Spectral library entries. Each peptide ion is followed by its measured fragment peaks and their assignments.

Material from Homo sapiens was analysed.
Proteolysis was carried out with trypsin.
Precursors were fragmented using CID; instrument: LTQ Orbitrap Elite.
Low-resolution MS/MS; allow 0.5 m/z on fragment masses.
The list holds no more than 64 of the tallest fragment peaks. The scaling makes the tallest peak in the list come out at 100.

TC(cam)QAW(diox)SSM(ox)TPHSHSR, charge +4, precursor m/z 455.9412
174.06	12	?
262.06	9	y2 or b2
340.25	23	?
346.45	6	?
357.39	6	?
360.87	12	y6^2
363.36	9	?
365.70	41	?
366.78	7	?
369.55	14	?
374.57	12	?
375.77	8	?
381.89	11	?
390.27	11	b3
394.31	6	?
399.03	6	y3
402.39	9	?
409.62	7	?
411.40	20	y7^2
412.47	22	?
413.75	7	?
416.76	9	?
418.35	15	?
420.33	11	?
421.36	64	?
424.79	13	?
427.45	31	b7^2
428.53	8	?
431.39	11	?
460.11	10	?
461.37	16	?
462.39	9	?
475.92	10	?
478.20	21	?
484.88	34	y8^2
493.79	7	?
503.68	7	?
505.42	10	?
508.77	15	?
513.01	12	?
514.80	9	?
517.17	6	?
520.38	8	?
528.33	76	y9^2
529.33	10	?
536.09	10	?
540.07	6	?
541.72	7	?
543.13	12	?
545.25	18	?
550.67	7	?
551.59	7	?
552.82	6	?
553.88	56	?
563.00	100	?
564.04	22	?
568.04	13	?
569.74	16	?
571.98	79	y10^2
573.00	19	?
590.34	9	?
618.44	9	?
627.42	15	?
679.28	7	b5
Match confidence: 90%